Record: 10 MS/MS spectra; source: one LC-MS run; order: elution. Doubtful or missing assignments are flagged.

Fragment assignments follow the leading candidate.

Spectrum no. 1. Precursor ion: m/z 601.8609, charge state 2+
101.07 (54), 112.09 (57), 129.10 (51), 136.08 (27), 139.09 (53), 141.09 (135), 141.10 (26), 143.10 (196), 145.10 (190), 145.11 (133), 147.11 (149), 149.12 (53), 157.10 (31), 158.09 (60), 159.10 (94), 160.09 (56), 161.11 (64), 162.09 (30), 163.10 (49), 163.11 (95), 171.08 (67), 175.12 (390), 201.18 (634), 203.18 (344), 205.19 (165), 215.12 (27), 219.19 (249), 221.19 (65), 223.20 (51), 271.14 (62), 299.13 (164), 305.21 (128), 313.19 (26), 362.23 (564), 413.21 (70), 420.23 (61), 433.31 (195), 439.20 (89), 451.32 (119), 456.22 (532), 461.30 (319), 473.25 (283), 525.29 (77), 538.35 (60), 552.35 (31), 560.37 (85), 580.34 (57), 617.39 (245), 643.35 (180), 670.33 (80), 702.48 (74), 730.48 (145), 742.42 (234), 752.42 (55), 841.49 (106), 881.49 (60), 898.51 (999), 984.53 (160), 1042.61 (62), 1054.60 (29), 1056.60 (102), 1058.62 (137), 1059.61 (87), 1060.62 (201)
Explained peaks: 175.12 -> y1 | 473.25 -> y4 | 643.35 -> y6 | 742.42 -> y7 | 841.49 -> y8 | 362.23 -> b1 | 461.30 -> b2 | 560.37 -> b3 | 617.39 -> b4 | 730.48 -> b5 | 158.09 -> y1-NH3 | 456.22 -> y4-NH3 | 433.31 -> a2 | 702.48 -> a5 | 299.13 -> int P(ox)GQ | 101.07 -> immonium Q | 112.09 -> immonium R-NH3
Peptide: (itraq8)-GVVGLP(ox)GQR (70%)

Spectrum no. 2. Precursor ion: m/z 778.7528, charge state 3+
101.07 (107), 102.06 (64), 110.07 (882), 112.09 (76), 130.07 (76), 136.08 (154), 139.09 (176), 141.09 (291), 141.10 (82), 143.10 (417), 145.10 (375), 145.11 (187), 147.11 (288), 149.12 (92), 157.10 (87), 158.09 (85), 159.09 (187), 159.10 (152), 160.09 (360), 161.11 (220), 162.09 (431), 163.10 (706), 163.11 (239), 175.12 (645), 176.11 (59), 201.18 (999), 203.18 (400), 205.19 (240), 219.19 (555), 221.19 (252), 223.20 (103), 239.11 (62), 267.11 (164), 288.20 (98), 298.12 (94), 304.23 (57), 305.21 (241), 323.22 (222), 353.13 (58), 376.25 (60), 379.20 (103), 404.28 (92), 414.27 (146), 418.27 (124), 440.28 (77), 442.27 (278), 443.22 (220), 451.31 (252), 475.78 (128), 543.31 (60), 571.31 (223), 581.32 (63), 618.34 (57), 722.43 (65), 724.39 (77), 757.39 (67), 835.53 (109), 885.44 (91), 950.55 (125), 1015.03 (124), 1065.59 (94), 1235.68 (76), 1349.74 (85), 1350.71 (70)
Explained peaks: 175.12 -> y1 | 722.43 -> y3 | 835.53 -> y4 | 418.27 -> y4^2 | 950.55 -> y5 | 475.78 -> y5^2 | 1065.59 -> y6 | 1235.68 -> y8 | 618.34 -> y8^2 | 1349.74 -> y9 | 442.27 -> b1 | 571.31 -> b2 | 757.39 -> b3 | 379.20 -> b3^2 | 885.44 -> b4 | 443.22 -> b4^2 | 158.09 -> y1-NH3 | 581.32 -> y7-NH3^2 | 414.27 -> a1 | 543.31 -> a2 | 101.07 -> immonium Q | 102.06 -> immonium E | 110.07 -> immonium H | 112.09 -> immonium R-NH3 | 159.09 -> immonium W | 305.21 -> whole tag
Peptide: (itraq8)-HEWQVNGLDDIK(itraq8)DR selected as M+1 (85%) / (itraq8)-HEWQVN(deam)GLDDIK(itraq8)DR (15%)
Either deamidation, or the instrument picked a heavier isotope.
Share of listed intensity explained: 34% | Bond coverage: 11 of 13 | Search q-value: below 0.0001 | Order taken from the database: G7-L8, K12-D13

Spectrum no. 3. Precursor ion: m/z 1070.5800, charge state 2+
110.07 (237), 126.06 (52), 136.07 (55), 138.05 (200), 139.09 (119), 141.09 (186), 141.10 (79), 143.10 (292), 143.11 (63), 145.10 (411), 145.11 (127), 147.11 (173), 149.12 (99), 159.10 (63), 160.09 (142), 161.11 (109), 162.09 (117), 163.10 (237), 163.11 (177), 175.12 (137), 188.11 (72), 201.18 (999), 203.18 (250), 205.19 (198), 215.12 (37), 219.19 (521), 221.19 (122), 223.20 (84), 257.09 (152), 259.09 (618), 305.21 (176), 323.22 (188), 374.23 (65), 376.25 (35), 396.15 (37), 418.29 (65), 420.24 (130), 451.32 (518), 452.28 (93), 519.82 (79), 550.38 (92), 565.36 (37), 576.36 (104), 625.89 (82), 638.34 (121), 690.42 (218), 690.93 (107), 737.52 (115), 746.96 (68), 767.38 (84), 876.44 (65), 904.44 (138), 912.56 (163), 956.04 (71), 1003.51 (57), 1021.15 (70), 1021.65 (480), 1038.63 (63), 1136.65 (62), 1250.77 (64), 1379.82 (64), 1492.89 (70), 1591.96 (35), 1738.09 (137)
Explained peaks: 451.32 -> y1 | 550.38 -> y2 | 1136.65 -> y8 | 452.28 -> b1 | 638.34 -> b3 | 767.38 -> b4 | 904.44 -> b5 | 1003.51 -> b6 | 876.44 -> a5 | 110.07 -> immonium H | 305.21 -> whole tag
Peptide: (itraq8)-FADEHVPGSPFTVK(itraq8) selected as M+1 (75%)

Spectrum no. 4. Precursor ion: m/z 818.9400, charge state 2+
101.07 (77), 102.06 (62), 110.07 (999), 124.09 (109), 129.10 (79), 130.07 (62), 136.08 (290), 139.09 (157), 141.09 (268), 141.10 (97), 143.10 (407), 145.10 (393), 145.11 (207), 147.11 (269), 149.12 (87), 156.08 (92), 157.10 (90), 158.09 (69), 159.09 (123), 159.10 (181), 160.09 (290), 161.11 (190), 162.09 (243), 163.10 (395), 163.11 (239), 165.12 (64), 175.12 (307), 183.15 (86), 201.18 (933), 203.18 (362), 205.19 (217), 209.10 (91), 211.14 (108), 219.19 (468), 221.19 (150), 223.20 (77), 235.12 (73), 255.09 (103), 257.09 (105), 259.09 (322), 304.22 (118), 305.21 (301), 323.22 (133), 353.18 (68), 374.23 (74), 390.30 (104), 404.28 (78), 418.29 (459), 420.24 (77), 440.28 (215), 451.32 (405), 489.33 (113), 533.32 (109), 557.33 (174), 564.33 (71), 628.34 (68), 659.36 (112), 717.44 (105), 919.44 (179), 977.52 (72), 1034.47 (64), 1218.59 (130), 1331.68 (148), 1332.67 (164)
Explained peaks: 175.12 -> y1 | 659.36 -> y5 | 919.44 -> y7 | 1034.47 -> y8 | 1218.59 -> y10 | 418.29 -> b1 | 489.33 -> b2 | 717.44 -> b4 | 977.52 -> b6 | 158.09 -> y1-NH3 | 390.30 -> a1 | 102.06 -> immonium E | 110.07 -> immonium H | 136.08 -> immonium Y
Peptide: (itraq8)-LALDMEIHAYR selected as M+1 (99%)
Share of listed intensity explained: 25% | Bond coverage: 6 of 10 | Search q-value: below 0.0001 | Order taken from the database: M5-E6, I7-Y10

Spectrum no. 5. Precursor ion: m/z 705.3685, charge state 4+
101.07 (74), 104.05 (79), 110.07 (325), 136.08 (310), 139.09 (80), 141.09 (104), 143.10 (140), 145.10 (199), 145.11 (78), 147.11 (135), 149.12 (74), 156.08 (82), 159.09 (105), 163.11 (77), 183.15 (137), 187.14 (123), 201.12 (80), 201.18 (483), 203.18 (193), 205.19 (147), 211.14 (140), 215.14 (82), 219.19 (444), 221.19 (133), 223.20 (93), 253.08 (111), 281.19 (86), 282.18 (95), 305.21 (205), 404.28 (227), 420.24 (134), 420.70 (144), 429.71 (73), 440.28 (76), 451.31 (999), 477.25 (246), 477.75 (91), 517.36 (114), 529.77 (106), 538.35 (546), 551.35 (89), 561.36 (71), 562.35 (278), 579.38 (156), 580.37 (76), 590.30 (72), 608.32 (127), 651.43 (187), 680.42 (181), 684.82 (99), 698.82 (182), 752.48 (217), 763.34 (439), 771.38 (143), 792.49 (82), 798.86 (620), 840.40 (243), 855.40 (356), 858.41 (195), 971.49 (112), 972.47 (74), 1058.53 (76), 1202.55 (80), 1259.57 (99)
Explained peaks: 451.31 -> y1 | 579.38 -> y2 | 680.42 -> y3 | 1202.55 -> b8 | 1259.57 -> b9 | 698.82 -> b10^2 | 763.34 -> b11^2 | 798.86 -> b12^2 | 855.40 -> b13^2 | 561.36 -> y2-H2O | 562.35 -> y2-NH3 | 282.18 -> int ALP | 101.07 -> immonium Q | 104.05 -> immonium M | 110.07 -> immonium H | 305.21 -> whole tag
Peptide: (itraq8)-GDTFSC(cam)MVGHEALPLAFTQK(itraq8) selected as M+1 (99%)
Share of listed intensity explained: 37% | Bond coverage: 9 of 19 | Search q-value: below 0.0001 | Order taken from the database: G1-V8, P14-F17

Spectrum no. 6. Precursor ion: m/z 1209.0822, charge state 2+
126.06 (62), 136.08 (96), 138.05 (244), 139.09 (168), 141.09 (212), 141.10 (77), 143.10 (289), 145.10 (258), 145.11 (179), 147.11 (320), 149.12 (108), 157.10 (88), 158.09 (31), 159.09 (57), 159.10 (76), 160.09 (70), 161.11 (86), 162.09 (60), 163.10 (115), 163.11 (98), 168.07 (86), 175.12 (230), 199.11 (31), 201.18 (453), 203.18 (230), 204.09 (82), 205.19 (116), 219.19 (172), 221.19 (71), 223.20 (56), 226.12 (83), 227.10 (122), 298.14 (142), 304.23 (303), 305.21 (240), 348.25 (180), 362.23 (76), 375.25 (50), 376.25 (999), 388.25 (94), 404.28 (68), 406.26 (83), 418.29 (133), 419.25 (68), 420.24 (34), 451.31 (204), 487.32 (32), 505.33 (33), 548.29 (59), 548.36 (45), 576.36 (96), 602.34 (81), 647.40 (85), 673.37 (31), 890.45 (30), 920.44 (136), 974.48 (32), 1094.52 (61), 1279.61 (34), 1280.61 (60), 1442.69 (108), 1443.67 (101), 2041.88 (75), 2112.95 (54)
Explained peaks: 175.12 -> y1 | 419.25 -> y3 | 548.29 -> y4 | 890.45 -> y7 | 1094.52 -> y9 | 1279.61 -> y11 | 1442.69 -> y12 | 376.25 -> b1 | 602.34 -> b3 | 673.37 -> b4 | 974.48 -> b6 | 158.09 -> y1-NH3 | 348.25 -> a1 | 298.14 -> int PEA | 136.08 -> immonium Y | 159.09 -> immonium W | 1280.61 -> y11 M+1
Peptide: (itraq8)-APEAWDYGQGFVNEEMIR selected as M+1 (98%)
Share of listed intensity explained: 28% | Bond coverage: 10 of 17 | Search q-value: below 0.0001 | Order taken from the database: P2-E3, W5-D6, G8-Q9, G10-F11, V12-E14, M16-I17

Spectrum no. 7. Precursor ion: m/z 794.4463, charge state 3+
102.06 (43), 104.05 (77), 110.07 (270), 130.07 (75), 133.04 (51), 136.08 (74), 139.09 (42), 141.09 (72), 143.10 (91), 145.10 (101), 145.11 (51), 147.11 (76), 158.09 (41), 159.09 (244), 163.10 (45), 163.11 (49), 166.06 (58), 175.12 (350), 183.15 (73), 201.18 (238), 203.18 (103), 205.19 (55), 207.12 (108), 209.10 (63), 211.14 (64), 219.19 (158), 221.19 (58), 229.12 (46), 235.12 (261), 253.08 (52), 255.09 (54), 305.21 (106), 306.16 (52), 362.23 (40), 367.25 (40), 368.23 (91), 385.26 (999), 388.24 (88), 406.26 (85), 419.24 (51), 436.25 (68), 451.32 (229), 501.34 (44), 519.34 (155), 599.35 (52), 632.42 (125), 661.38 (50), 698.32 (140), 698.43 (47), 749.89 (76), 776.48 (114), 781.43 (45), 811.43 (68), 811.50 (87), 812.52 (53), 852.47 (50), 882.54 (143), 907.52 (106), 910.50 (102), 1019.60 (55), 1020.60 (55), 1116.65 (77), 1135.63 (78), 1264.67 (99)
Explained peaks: 175.12 -> y1 | 385.26 -> y3 | 599.35 -> y5 | 811.50 -> y7 | 882.54 -> y8 | 1019.60 -> y9 | 1116.65 -> y10 | 406.26 -> b1 | 519.34 -> b2 | 632.42 -> b3 | 776.48 -> b5 | 907.52 -> b6 | 1020.60 -> b7 | 1135.63 -> b8 | 1264.67 -> b9 | 749.89 -> b11^2 | 158.09 -> y1-NH3 | 367.25 -> y3-H2O | 368.23 -> y3-NH3 | 501.34 -> b2-H2O | 183.15 -> int PL-CO | 207.12 -> int PH-CO | 209.10 -> int HA | 211.14 -> int PL | 229.12 -> int ID | 235.12 -> int PH | 306.16 -> int PHA | 102.06 -> immonium E | 104.05 -> immonium M | 110.07 -> immonium H
Peptide: (itraq8)-TLISGMIDEPHAIVVDPLR selected as M+1 (99%)
Share of listed intensity explained: 58% | Bond coverage: 14 of 18 | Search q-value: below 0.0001 | Order taken from the database: S4-G5, I13-V14, V15-D16, P17-L18

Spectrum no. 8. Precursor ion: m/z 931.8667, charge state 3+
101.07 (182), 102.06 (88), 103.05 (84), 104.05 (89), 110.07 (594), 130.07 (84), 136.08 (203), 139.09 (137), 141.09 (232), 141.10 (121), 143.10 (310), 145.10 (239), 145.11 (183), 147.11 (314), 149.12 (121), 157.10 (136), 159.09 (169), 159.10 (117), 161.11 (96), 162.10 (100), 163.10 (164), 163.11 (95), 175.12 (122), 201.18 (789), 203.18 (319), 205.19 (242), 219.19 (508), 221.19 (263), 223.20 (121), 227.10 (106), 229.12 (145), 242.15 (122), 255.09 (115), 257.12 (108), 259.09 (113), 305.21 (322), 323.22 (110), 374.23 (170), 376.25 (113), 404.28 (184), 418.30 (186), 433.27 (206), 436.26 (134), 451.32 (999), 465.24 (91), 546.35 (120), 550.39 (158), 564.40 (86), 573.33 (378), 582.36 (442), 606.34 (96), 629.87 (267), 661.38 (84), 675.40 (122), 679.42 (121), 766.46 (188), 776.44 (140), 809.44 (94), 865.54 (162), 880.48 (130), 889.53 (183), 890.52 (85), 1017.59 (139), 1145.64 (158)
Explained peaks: 451.32 -> y1 | 550.39 -> y2 | 679.42 -> y3 | 766.46 -> y4 | 865.54 -> y5 | 433.27 -> b1 | 546.35 -> b2 | 675.40 -> b3 | 776.44 -> b4 | 889.53 -> b5 | 1017.59 -> b6 | 1145.64 -> b7 | 101.07 -> immonium Q | 102.06 -> immonium E | 305.21 -> whole tag
Peptide: (itraq8)-QIETLQQLVEVDGGIVSEVK(itraq8) selected as M+1 (99%)
Share of listed intensity explained: 26% | Bond coverage: 12 of 19 | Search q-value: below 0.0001 | Order taken from the database: L8-I15

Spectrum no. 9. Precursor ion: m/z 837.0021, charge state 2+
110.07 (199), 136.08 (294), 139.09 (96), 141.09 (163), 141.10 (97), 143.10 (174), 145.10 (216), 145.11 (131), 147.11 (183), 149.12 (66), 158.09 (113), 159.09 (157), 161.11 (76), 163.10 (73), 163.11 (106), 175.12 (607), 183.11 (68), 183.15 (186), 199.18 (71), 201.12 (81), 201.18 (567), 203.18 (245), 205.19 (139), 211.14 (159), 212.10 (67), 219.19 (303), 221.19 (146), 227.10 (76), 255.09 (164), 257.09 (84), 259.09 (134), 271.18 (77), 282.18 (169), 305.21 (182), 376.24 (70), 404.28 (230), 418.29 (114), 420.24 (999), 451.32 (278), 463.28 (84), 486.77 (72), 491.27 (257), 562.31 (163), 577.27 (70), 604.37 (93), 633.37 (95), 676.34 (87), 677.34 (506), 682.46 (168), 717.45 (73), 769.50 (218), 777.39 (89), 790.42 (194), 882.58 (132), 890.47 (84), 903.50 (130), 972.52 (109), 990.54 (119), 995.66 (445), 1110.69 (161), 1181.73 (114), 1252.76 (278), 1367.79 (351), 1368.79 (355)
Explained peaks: 175.12 -> y1 | 682.46 -> y6 | 769.50 -> y7 | 882.58 -> y8 | 995.66 -> y9 | 1110.69 -> y10 | 1181.73 -> y11 | 1252.76 -> y12 | 420.24 -> b1 | 491.27 -> b2 | 562.31 -> b3 | 677.34 -> b4 | 790.42 -> b5 | 903.50 -> b6 | 990.54 -> b7 | 158.09 -> y1-NH3 | 271.18 -> y2-NH3 | 376.24 -> y7-H2O^2 | 972.52 -> b7-H2O | 463.28 -> a2 | 183.11 -> int LS-H2O | 183.15 -> int PL-CO | 201.12 -> int LS | 211.14 -> int PL | 282.18 -> int PLA
Peptide: (itraq8)-DAADLLSPLALLR selected as M+1 (99%)
Share of listed intensity explained: 47% | Bond coverage: 8 of 12 | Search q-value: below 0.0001 | Order taken from the database: P8-L12

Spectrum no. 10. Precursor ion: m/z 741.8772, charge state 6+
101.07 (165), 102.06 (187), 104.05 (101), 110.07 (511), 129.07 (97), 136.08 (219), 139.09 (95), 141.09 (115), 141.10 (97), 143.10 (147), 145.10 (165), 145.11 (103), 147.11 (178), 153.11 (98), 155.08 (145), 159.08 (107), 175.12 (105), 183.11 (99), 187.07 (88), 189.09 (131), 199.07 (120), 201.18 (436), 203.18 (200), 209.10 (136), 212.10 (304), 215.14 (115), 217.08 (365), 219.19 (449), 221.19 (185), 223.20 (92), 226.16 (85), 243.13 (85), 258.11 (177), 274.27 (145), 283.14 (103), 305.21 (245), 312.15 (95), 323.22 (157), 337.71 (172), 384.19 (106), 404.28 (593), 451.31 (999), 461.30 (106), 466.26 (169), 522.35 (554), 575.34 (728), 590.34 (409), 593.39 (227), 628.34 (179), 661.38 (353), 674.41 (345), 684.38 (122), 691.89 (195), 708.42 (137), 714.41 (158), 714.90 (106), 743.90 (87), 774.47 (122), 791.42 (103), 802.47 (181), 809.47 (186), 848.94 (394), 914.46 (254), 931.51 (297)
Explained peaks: 451.31 -> y1 | 522.35 -> y2 | 593.39 -> y3 | 708.42 -> y4 | 809.47 -> y5 | 791.42 -> y12^2 | 404.28 -> b1 | 461.30 -> b2 | 575.34 -> b3 | 674.41 -> b4 | 802.47 -> b5 | 931.51 -> b6 | 258.11 -> int DAA | 101.07 -> immonium Q | 102.06 -> immonium E | 104.05 -> immonium M | 110.07 -> immonium H | 305.21 -> whole tag
Peptide: (itraq8)-VGNVQELSELSEQVLETLHDAMHETLC(cam)P(ox)GVTDAAK(itraq8) selected as M+1 (80%) / (itraq8)-VGNVQELSELSEQVLETLHDAM(ox)HETLC(cam)PGVTDAAK(itraq8) selected as M+1 (10%)
These differ only in where the modification sits.

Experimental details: The analysed material came from Homo sapiens. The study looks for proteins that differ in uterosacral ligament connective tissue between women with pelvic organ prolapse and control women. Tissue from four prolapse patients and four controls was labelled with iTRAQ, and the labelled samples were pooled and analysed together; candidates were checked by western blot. Recorded for this sample: material: uterosacral ligament connective tissue. The digest was prepared with trypsin. Which instrument? Q Exactive.